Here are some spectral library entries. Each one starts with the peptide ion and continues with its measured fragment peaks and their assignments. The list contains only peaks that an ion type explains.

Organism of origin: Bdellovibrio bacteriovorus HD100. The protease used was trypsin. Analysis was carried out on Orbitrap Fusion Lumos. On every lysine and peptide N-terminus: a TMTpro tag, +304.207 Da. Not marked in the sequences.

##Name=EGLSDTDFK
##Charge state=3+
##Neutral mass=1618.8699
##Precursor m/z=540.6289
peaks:
203.0664 7 int. SD
217.0819 7 int. DT
299.6975 7 y2^2
305.2137 16 whole tag
434.2572 15 b1
451.3197 100 y1
491.2782 59 b2
576.3672 18 a3
598.3880 48 y2
604.3622 45 b3
673.3834 6 b4-18
691.3953 16 b4
695.4055 5 y3-18
713.4160 16 y3
806.4214 28 b5
814.4586 4 y4
1022.4927 15 b7
$$$$
Reliability: 0.99